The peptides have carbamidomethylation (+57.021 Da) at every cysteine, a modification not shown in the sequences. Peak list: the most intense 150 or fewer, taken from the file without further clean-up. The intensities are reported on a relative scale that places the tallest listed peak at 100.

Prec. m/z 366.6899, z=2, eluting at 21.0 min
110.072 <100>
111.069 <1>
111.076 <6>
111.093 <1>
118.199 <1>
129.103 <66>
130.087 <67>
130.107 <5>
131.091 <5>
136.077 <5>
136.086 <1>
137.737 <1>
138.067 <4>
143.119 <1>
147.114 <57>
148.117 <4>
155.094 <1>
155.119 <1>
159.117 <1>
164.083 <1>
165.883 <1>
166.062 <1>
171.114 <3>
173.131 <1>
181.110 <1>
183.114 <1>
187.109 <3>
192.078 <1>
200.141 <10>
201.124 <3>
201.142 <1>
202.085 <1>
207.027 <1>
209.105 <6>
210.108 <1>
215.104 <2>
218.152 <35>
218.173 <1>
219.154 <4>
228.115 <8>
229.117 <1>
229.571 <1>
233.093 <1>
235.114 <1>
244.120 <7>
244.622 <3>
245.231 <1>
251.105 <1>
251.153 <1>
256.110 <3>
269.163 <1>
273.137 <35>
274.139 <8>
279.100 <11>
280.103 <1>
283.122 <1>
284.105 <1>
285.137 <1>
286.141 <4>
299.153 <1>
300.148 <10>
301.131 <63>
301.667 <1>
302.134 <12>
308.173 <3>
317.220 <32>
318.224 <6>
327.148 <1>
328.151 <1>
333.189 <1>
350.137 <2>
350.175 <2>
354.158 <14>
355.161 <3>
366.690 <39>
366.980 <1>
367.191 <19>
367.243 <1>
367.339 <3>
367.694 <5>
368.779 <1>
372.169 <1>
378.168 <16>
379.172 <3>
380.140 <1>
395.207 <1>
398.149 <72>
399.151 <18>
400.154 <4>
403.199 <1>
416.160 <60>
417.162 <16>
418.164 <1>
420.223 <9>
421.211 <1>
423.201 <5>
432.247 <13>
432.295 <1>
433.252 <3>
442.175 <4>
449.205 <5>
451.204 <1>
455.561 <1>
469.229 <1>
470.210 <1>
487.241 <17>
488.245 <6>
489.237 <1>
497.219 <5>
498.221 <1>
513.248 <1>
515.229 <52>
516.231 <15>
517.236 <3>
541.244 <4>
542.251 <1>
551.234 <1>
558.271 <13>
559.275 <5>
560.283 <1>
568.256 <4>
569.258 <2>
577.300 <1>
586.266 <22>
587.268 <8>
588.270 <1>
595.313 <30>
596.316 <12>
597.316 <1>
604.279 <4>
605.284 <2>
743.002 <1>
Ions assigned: imm H (110.072), b3-H2O+ (398.149), y1-NH3+ (130.087), y1-H2O+ (129.103), b2+ (301.131), b3+ (416.160), y1+ (147.114), b4+ (515.229), parent++ (366.690), a2+ (273.137), y2+ (218.152), y3+ (317.220), y5+ (595.313), b5+ (586.266), parent++ 13C (367.191), b3-H2O+ 13C (399.151), int(YDV) (378.168), b3+ 13C (417.162), b4+ 13C (516.231), a5+ (558.271), y4+ (432.247), b2+ 13C (302.134), y5+ 13C (596.316), int(YD) (279.100), y2-H2O+ (200.141), a2+ 13C (274.139), b5+ 13C (587.268), y3+ 13C (318.224), imm H 13C (111.076), imm Y (136.077), parent++ 13C2 (367.694), int(YDVA) (449.205), a5+ 13C (559.275), b4-H2O+ (497.219), y1-NH3+ 13C (131.091), y1-H2O+ 13C (130.107), b5-H2O+ (568.256), b3-H2O+ 13C2 (400.154), int(DVA) (286.141), y1+ 13C (148.117), y2+ 13C (219.154), int(YDV) 13C (379.172), y4+ 13C (433.252), int(VA) (171.114), y2-NH3+ (201.124), b4+ 13C2 (517.236), int(DV-CO) (187.109), int(DV) (215.104), b5-H2O+ 13C (569.258), y5+ 13C2 (597.316), b5+ 13C2 (588.270), b4-H2O+ 13C (498.221), int(VA-CO) (143.119), b3+ 13C2 (418.164), y5-H2O+ (577.300), int(YD) 13C (280.103), b2-H2O+ (283.122), a5+ 13C2 (560.283), y2-H2O+ 13C (201.142), int(YD-CO) (251.105)
Top hit: HYDVAK, 0.99
PTMs: none
Calculated mass: 731.3602 Da
Precursor mass error: +6.8 ppm
Cleavages seen: 5 of 5

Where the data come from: Species: Homo sapiens. Proteolysis was carried out with trypsin. Fragmentation | HCD.